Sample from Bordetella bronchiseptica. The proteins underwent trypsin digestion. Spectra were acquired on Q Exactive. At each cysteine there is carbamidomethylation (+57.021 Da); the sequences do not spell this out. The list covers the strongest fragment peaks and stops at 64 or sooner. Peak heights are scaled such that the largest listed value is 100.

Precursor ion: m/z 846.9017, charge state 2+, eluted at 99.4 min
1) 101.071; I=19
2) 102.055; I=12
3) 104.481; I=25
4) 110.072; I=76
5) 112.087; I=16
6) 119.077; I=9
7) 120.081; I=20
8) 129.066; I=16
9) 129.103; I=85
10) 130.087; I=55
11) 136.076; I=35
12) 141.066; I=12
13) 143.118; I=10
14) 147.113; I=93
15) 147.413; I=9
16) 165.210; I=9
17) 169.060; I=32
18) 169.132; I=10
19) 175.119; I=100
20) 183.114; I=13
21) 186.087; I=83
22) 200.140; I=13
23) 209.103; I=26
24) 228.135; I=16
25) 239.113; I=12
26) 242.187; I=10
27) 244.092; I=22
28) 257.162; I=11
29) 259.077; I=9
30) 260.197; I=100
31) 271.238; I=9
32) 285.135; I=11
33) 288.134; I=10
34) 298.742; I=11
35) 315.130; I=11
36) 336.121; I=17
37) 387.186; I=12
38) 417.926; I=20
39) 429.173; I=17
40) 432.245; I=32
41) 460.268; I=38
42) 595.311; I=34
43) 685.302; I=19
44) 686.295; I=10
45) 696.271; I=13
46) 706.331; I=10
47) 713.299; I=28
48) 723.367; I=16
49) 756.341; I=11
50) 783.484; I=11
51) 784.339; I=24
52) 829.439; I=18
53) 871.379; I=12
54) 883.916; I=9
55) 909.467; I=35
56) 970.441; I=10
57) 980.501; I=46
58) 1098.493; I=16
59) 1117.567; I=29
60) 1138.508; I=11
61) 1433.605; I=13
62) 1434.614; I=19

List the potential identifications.
GQENFHASVQYGDLK 0.99

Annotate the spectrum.
101.071 [Q immonium] | 102.055 [E immonium] | 110.072 [H immonium] | 120.081 [F immonium] | 129.103 [y1-H2O] | 130.087 [y1-NH3] | 136.076 [Y immonium] | 147.113 [y1] | 169.060 [b2-NH3] | 186.087 [b2] | 200.140 [internal-VQ-CO] | 209.103 [internal-HA] | 228.135 [internal-VQ] | 242.187 [y2-H2O] | 244.092 [internal-EN] | 260.197 [y2] | 285.135 [internal-FH] | 315.130 [b3] | 336.121 [internal-YGD] | 429.173 [b4] | 432.245 [y4] | 595.311 [y5] | 685.302 [a6] | 696.271 [b6-NH3] | 713.299 [b6] | 723.367 [y6] | 756.341 [a7] | 784.339 [b7] | 909.467 [y8] | 970.441 [b9] | 980.501 [y9] | 1098.493 [b10] | 1117.567 [y10] | 1433.605 [b13] | 1434.614 [b13 M+1]

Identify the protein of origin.
Uncharacterized protein (BB4142, A0A0H3LWE8), residues 2 to 16.

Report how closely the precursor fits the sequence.
-0.9 ppm, based on a calculated m/z of 846.9025.

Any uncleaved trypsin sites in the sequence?
None were missed.